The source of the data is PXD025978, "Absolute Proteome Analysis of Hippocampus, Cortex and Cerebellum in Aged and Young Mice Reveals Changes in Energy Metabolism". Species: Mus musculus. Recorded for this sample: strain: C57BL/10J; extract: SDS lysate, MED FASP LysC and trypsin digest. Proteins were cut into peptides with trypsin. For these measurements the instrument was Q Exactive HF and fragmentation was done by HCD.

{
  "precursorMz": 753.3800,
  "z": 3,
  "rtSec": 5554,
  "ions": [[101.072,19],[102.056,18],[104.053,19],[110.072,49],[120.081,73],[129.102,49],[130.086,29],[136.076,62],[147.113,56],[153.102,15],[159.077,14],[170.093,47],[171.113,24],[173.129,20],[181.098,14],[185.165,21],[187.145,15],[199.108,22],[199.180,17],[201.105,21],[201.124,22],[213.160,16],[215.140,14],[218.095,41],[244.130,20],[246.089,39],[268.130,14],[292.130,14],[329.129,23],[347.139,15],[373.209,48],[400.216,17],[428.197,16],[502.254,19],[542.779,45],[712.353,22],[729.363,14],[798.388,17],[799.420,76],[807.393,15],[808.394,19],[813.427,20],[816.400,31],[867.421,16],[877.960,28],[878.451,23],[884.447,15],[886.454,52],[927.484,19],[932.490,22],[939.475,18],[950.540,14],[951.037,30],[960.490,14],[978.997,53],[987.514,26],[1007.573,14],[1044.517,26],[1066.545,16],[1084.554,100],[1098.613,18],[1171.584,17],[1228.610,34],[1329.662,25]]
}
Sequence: NMTVEQLLTGSPTSPTVEPEK
How sure: very strong
Could also be: none in contention
Formula: C96H160N24O36S
Calculated mass: 2257.1148 Da
Precursor mass error: +1.5 ppm
Share of listed intensity explained: 56%
Backbone bonds with an ion: 13 of 20
Protein's organism: Mus musculus
Precursor neutral mass: 2257.118 Da
Fragment assignments: {"y1": 147.11, "y3": 373.21, "y4": 502.25, "y7": 799.42, "y7 2+": 400.22, "y8": 886.45, "y9": 987.51, "y10": 1084.55, "y10 2+": 542.78, "y11": 1171.58, "y12": 1228.61, "y13": 1329.66, "b2": 246.09, "b3": 347.14, "b7": 816.40, "y1-H2O": 129.10, "y1-NH3": 130.09, "y10-H2O": 1066.55, "b3-H2O": 329.13, "b4-H2O": 428.20, "b7-H2O": 798.39, "a2": 218.10, "internal TG": 159.08, "internal PT-CO": 171.11, "internal TV-CO": 173.13, "internal PT-H2O": 181.10, "internal LT-CO": 187.15, "internal PT": 199.11, "internal TV": 201.12, "internal LT": 215.14, "Imm-Q": 101.07, "Imm-E": 102.06, "Imm-M": 104.05}